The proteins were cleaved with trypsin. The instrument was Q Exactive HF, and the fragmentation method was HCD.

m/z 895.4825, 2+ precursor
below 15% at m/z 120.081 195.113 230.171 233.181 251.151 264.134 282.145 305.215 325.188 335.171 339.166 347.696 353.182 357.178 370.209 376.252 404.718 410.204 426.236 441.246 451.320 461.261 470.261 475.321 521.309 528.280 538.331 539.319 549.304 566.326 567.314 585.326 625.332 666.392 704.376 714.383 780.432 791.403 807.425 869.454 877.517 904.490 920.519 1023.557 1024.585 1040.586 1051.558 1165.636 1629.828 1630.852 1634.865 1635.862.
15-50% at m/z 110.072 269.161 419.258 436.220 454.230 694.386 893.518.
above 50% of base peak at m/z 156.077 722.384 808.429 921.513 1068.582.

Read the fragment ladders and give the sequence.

Since the precursor at m/z 895.4825 has charge 2+, its neutral mass is 1788.950 Da.

We read the y series from the C-terminus, starting from water plus a proton (19.018):
y1 156.077: +137.059 = H
y2 269.161: +113.084 = L/I
y3 370.209: +101.048 = T
y4 441.246: +71.037 = A
y5 528.280: +87.034 = S
y6 625.332: +97.052 = P
y7 722.384: +97.052 = P
y8 869.454: +147.070 = F
Delta mass, final y ion to intact peptide (MH+): 920.50 = a stretch of undetermined residues

Series: b; read from: N-terminus; start: a proton (1.007):
b1 419.258: +418.251 = N with the terminal +304.21
b2 566.326: +147.068 = F
b3 694.386: +128.060 = Q
b4 808.429: +114.043 = N
b5 921.513: +113.084 = L/I
b6 1068.582: +147.069 = F
b7 1165.636: +97.054 = P

For the matched peptide, (+304.21)-NFQNIFPPSATLH, the calculated mass is 1788.948 Da. The mass differences alone cannot distinguish L from I.

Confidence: 99%
Fragment annotation: Imm-H = 110.07, Imm-F = 120.08, y1 = 156.08, internal PP = 195.11, y2-H2O = 251.15, internal PPS-H2O = 264.13, y2 = 269.16, internal PPS = 282.15, intact tag = 305.22, internal PPSA = 353.18, internal PSAT = 357.18, y3 = 370.21, b1 = 419.26, y4 = 441.25, internal PPSAT = 454.23, internal PSATL = 470.26, y5 = 528.28, a2 = 538.33, b2-NH3 = 549.30, b2 = 566.33, internal PPSATL = 567.31, y6 = 625.33, a3 = 666.39, b3 = 694.39, y7-H2O = 704.38, y7 = 722.38, a4 = 780.43, b4-NH3 = 791.40, b4 = 808.43, y8 = 869.45, a5 = 893.52, b5-NH3 = 904.49, b5 = 921.51, a6 = 1040.59, b6-NH3 = 1051.56, b6 = 1068.58, b7 = 1165.64